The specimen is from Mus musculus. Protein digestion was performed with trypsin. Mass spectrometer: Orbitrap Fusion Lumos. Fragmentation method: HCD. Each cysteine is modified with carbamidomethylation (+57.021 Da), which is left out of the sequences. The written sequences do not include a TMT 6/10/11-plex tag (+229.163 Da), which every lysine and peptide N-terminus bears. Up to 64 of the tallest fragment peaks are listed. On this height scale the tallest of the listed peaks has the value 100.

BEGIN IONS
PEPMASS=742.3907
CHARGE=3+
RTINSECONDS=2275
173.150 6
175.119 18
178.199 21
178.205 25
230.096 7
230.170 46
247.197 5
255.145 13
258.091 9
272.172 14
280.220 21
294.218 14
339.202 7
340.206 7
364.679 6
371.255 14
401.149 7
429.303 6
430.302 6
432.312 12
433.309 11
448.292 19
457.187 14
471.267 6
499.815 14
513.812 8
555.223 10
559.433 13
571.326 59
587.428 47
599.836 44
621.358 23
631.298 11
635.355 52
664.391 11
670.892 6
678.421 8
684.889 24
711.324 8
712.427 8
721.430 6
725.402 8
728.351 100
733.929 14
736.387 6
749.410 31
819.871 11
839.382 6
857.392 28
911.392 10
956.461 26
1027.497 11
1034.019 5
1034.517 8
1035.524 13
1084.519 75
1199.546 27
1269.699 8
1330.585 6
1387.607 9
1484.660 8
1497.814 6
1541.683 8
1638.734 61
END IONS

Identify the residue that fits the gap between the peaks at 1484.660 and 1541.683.
For a gap of 57.023, the match is glycine (G), with residue mass 57.021.

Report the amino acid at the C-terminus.
Arginine (R).

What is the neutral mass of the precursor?
Neutral mass = 3 × (m/z − 1.00728) = 2224.150 Da.

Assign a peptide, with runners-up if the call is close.
KPGPGMN(+0.98)GAVEPCAQPR [high]

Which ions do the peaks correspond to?
175.119 [y(1)], 272.172 [y(2)], 471.267 [y(4)], 631.298 [y(5)], 728.351 [y(6)], 364.679 [y(6)++], 857.392 [y(7)], 956.461 [y(8)], 1027.497 [y(9)], 1084.519 [y(10)], 1199.546 [y(11)], 1330.585 [y(12)], 1387.607 [y(13)], 1484.660 [y(14)], 1541.683 [y(15)], 1638.734 [y(16)], 819.871 [y(16)++], 587.428 [b(1)], 294.218 [b(1)++], 371.255 [b(3)++], 448.292 [b(5)++], 513.812 [b(6)++], 571.326 [b(7)++], 599.836 [b(8)++], 1269.699 [b(9)], 635.355 [b(9)++], 684.889 [b(10)++], 1497.814 [b(11)], 749.410 [b(11)++], 255.145 [y(2)-NH3], 711.324 [y(6)-NH3], 839.382 [y(7)-H2O], 559.433 [a(1)], 736.387 [prec-H2O+++], 230.096 [internal PC-CO], 258.091 [internal PC], 401.149 [internal PGMN(+0.98)], 457.187 [internal PCAQ], 555.223 [internal PGPGMN(+0.98)], 230.170 [intact tag]

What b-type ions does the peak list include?
b1, b3, b5, b6, b7, b8, b9, b10 and b11.